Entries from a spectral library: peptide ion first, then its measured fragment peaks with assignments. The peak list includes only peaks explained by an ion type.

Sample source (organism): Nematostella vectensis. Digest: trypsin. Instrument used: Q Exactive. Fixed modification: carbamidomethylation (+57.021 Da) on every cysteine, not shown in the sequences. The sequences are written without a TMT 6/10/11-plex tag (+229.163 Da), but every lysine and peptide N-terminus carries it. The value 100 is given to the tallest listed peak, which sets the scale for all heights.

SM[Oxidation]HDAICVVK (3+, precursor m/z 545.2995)
[
110.071, 17 Imm-H
133.043, 11 Imm-C(cam)
230.169, 45 tag ion
376.274, 65 y1
400.237, 4 b2-CH4SO
464.236, 4 b2
475.342, 43 y2
537.296, 9 b3-CH4SO
573.299, 13 a3
574.410, 19 y3
601.294, 11 b3
652.322, 48 b4-CH4SO
688.326, 4 a4
716.320, 100 b4
723.359, 32 b5-CH4SO
734.440, 27 y4
759.362, 8 a5
787.358, 62 b5
836.444, 5 b6-CH4SO
847.523, 5 y5
872.446, 9 a6
900.442, 8 b6
]
Posterior probability: 0.99

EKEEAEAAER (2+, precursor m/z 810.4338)
[
112.087, 11 Imm-R-NH3
158.092, 13 y1-NH3
175.118, 100 y1
230.169, 55 tag ion
272.124, 6 AEA internal
331.217, 8 a1
359.211, 9 b1
446.234, 35 y4
523.298, 6 b5++
587.818, 34 b6++
623.337, 34 b7++
631.331, 13 y9++
646.313, 28 y6
658.855, 26 b8++
716.467, 9 b2
775.356, 9 y7
801.428, 12 precursor-H2O++
801.919, 48 precursor-NH3++
817.515, 5 a3
845.509, 12 b3
904.399, 7 y8
974.550, 15 b4
1045.589, 8 b5
1146.635, 9 a6
1174.630, 28 b6
1245.664, 8 b7
1261.652, 10 y9
1316.699, 12 b8
1417.749, 5 a9
1445.734, 31 b9
]
Posterior probability: 0.99

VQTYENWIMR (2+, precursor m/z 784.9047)
[
102.055, 5 Imm-E
104.053, 8 Imm-M
112.087, 11 Imm-R-NH3
136.075, 15 Imm-Y
158.092, 9 y1-NH3
159.091, 48 Imm-W
175.118, 68 y1
230.169, 100 tag ion
289.132, 12 y2-NH3
301.242, 28 a1
306.158, 6 y2
329.237, 28 b1
419.243, 4 y3
429.300, 3 a2
457.295, 16 b2
558.344, 12 b3
605.324, 4 y4
721.405, 10 b4
848.407, 5 y6
850.448, 19 b5
964.489, 43 b6
1011.463, 8 y7
1112.516, 14 y8
1122.579, 9 a7
1150.569, 17 b7
1222.560, 4 y9-H2O
1240.573, 26 y9
1263.652, 8 b8
]
Posterior probability: 0.99

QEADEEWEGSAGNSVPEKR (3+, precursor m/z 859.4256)
[
102.055, 22 Imm-E
112.087, 7 Imm-R-NH3
159.091, 89 Imm-W
175.118, 44 y1
230.169, 77 tag ion
316.128, 8 EW internal
330.140, 6 SAGN internal
330.232, 14 a1
358.227, 37 b1
459.274, 9 a2
487.269, 34 b2
532.374, 81 y2
673.333, 61 b4
741.442, 43 y4-NH3
758.469, 86 y4
774.379, 7 a5
802.373, 42 b5
853.418, 17 precursor-H2O+++
857.537, 16 y5
903.421, 10 a6
931.416, 100 b6
944.567, 22 y6
1041.585, 5 y7-NH3
1058.613, 14 y7
1089.499, 8 a7
1115.632, 24 y8
1117.493, 36 b7
1186.669, 26 y9
1246.537, 25 b8
1273.702, 14 y10
1312.712, 5 y11-H2O
1330.722, 64 y11
1390.595, 6 b10
1459.763, 18 y12
1645.839, 19 y13
1774.888, 7 y14
1903.924, 16 y15
2089.992, 11 y17
2202.015, 5 y18-NH3
2219.035, 9 y18
]
Posterior probability: 0.99